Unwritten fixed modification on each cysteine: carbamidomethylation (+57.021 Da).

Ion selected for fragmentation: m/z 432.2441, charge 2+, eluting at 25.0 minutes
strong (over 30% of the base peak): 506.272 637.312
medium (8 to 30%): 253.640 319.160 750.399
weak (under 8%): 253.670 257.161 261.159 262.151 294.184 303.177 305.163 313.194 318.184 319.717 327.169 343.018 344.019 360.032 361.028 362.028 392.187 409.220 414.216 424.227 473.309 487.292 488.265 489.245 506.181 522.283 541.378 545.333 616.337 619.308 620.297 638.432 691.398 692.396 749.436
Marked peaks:
- 262.151: y2
- 409.220: y3
- 506.272: y4
- 253.640: y4^2+
- 637.312: y5
- 319.160: y5^2+
- 750.399: y6
- 488.265: y4-18
- 489.245: y4-17
- 619.308: y5-18
Best match: LLMPFSR, 0.99
Molecular formula: C40H66N10O9S; Calculated monoisotopic mass: 862.4735 Da; Explained intensity: 77%; Order not fixed by the main ion series: S6-R7

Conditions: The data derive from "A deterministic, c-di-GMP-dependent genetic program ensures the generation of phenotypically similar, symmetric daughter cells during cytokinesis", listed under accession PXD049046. Derived from Myxococcus xanthus. Digestion of the proteins employed trypsin. Mass spectrometer: Orbitrap Exploris 480. Fragmentation method: HCD.